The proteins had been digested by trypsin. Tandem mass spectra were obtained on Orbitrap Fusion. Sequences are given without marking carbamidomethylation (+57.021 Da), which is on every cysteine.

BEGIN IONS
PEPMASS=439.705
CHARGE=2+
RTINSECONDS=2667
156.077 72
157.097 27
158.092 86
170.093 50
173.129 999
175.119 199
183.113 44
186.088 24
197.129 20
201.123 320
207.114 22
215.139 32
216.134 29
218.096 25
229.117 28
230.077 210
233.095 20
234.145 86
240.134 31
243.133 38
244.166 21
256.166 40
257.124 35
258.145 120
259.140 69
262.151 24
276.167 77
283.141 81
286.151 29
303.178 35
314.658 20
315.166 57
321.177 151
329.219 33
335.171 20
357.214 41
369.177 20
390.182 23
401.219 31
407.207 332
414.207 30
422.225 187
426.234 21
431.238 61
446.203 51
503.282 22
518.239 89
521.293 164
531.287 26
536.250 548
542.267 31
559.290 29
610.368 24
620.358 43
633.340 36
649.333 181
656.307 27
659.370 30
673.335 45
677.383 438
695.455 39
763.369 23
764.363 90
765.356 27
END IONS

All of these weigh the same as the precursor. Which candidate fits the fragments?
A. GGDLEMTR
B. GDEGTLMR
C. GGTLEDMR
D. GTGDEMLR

Chosen: A (GGDLEMTR). The number of matched b and y ions is 7 for A, 1 for B, 2 for C and 1 for D.

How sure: high, 99%
Fragment annotation: 158.092 y(1)-NH3, 175.119 y(1), 230.077 b(3), 259.140 y(2)-NH3, 276.167 y(2), 390.182 y(3)-NH3, 407.207 y(3), 518.239 y(4)-H2O, 536.250 y(4), 649.333 y(5), 764.363 y(6)
Looks chimeric with: SLGVVTSSK/2 at m/z 439.25, with 201.123 b(2), 234.145 y(2), 258.145 b(3), 321.177 y(3), 357.214 b(4), 422.225 y(4), 521.293 y(5), 620.358 y(6), 677.383 y(7)